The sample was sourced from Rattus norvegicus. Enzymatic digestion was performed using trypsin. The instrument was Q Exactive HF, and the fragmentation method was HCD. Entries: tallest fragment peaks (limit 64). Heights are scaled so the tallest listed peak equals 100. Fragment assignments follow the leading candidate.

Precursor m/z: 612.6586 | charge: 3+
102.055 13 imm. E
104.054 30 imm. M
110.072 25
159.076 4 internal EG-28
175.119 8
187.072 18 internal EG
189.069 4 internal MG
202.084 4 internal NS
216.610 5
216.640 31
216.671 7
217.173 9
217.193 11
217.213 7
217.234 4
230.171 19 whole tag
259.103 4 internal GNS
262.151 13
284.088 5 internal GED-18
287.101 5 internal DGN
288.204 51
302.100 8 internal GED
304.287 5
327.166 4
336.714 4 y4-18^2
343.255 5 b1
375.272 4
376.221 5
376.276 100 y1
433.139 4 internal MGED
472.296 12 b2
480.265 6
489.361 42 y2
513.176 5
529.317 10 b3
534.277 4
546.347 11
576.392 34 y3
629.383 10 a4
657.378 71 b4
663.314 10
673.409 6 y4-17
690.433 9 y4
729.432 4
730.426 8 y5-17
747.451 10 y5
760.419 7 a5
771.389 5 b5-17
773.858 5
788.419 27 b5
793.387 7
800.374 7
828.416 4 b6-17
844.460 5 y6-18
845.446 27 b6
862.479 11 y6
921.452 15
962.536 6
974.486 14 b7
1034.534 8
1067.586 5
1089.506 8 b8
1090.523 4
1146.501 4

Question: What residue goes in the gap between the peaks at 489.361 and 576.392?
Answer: It works out to 87.031, which fits serine (S) (residue mass 87.032).

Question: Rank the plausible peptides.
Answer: [TMT6plex]-LEGQMGEDGNSIK[TMT6plex]
Chance of being right: 99%
Probable second peptide in the scan: [TMT6plex]-YSPSEAGLHEMDIR (3+), giving y1 175.12, y2 288.20, b2 480.27, y5 663.31, y6 800.37, b7 921.45, b8 1034.53